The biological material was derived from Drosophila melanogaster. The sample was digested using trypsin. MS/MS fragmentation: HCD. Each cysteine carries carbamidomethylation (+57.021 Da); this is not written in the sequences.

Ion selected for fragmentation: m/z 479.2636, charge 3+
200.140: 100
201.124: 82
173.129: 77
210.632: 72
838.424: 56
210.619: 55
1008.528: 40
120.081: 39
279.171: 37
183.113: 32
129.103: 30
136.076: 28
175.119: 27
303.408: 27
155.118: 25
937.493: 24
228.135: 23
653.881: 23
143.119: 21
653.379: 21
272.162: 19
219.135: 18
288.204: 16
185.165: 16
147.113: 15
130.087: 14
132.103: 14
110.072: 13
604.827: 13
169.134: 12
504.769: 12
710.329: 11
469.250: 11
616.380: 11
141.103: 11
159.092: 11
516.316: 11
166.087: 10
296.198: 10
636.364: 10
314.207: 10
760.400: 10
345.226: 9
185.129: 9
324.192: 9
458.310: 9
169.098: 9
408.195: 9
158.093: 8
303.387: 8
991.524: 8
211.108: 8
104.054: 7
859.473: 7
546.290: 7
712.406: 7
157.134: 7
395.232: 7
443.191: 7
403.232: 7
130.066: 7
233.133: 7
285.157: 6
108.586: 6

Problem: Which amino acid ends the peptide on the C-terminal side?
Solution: Lysine, i.e. K.

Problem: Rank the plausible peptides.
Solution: NLSLAVSDRFWK
Assignment confidence: very strong

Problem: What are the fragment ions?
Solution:
imm. F 120.08
y1-H2O 129.10
y1-NH3 130.09
y1 147.11
imm. W 159.09
a2 200.14
b2-NH3 211.11
b2 228.14
internal SLA 272.16
internal LSL-H2O 296.20
internal LSL 314.21
y7^2 469.25
y8^2 504.77
y10^2 604.83
y4 636.36
y6 838.42
y7 937.49
y8 1008.53

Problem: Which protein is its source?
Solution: Dynamin-like GTPase OPA1, mitochondrial (Opa1, A1Z9N0), residues 554 to 565 (not unique: other genes encoding it, 1).